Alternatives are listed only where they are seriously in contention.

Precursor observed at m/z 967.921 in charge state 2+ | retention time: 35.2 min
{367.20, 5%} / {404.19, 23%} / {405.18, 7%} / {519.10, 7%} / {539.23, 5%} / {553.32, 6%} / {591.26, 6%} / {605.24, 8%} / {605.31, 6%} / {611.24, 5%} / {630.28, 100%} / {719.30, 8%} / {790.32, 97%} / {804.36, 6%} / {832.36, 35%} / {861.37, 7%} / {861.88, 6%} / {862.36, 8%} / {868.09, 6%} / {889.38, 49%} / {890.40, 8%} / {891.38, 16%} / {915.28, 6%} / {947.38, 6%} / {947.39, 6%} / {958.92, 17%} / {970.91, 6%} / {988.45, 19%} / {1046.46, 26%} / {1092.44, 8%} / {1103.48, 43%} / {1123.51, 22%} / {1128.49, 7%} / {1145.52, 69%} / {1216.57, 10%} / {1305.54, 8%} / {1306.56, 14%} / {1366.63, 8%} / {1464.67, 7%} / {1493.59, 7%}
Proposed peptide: [Carbamidomethyl]-GVSGSC[Carbamidomethyl]NIDVVC[Carbamidomethyl]PEGDGR
Match probability: 0.70
Observed mass: 1933.827 Da
Assigned peaks:
404.19,y(4)
630.28,y(6)
790.32,y(7)
889.38,y(8)
988.45,y(9)
1103.48,y(10)
1216.57,y(11)
861.37,y(16)^2+
605.24,b(6)
832.36,b(8)
947.39,b(9)
1046.46,b(10)
1145.52,b(11)
1305.54,b(12)
1128.49,b(11)-17
804.36,a(8)
958.92,precursor-18^2+

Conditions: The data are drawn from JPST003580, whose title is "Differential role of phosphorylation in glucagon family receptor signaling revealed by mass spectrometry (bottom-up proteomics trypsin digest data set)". The analysed material came from Homo sapiens. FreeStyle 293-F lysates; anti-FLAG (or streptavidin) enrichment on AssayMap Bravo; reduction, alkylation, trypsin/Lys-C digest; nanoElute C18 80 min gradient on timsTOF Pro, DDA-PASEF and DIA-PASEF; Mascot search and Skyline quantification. The sample: strain: FreeStyle 293-F; material: cells; treatment: glucagon (1-29); dose: 1 µM; time: 10 min. Digest: trypsin.